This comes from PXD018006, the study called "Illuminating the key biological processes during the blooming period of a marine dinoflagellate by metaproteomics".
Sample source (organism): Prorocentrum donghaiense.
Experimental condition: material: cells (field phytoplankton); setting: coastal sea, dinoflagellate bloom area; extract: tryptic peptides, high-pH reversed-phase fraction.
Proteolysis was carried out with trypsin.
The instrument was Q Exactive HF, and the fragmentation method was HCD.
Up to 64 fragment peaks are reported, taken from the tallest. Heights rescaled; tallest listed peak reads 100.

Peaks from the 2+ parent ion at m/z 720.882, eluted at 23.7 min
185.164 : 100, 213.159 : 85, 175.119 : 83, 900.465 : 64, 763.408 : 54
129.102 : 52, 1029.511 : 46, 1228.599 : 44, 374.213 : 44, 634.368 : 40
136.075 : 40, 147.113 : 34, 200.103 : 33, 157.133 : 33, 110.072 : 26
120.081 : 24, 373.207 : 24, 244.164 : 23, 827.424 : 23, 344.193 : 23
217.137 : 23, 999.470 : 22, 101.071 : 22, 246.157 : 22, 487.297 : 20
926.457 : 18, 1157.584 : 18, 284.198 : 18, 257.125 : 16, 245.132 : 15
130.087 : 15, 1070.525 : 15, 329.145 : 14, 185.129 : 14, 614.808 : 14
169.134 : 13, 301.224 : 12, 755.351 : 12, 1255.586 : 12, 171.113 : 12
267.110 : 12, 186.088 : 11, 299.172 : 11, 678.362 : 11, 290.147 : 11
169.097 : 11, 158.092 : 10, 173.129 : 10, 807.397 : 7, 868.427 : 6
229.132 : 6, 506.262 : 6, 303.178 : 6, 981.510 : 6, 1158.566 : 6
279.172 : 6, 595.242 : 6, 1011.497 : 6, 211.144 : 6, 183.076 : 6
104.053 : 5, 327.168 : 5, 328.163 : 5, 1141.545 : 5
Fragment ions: imm(Q) = 101.071, imm(H) = 110.072, imm(F) = 120.081, internal-LA-CO = 157.133, y1-NH3 = 158.092, internal-VA = 171.113, y1 = 175.119, internal-LA = 185.129, a2 = 185.164, internal-AQ = 200.103, b2 = 213.159, internal-EH = 267.110, b3 = 284.198, internal-VAQ = 299.172, y2 = 303.178, internal-AQE = 329.145, y6-H2O++ = 373.207, y3 = 374.213, y4 = 487.297, y8-H2O++ = 506.262, y10++ = 614.808, y5 = 634.368, b6 = 678.362, y6 = 763.408, b7 = 807.397, y7 = 900.465, y8-H2O = 1011.497, y8 = 1029.511, y9 = 1157.584, y10 = 1228.599
Peptide call: LVAQEHEFLAQR [99%]
Modified residues: none
Molecular formula: C64H101N19O19
Monoisotopic mass: 1439.7521 Da
Backbone bonds with an ion: 10 of 11
From protein: Mitochondrial inner membrane protease subunit 2 (PCOR1329_LOCUS23803, A0ABN9RU89)
Location: 85-96
Neutral mass: 1439.749 Da
Order not shown by the fragments: L1-V2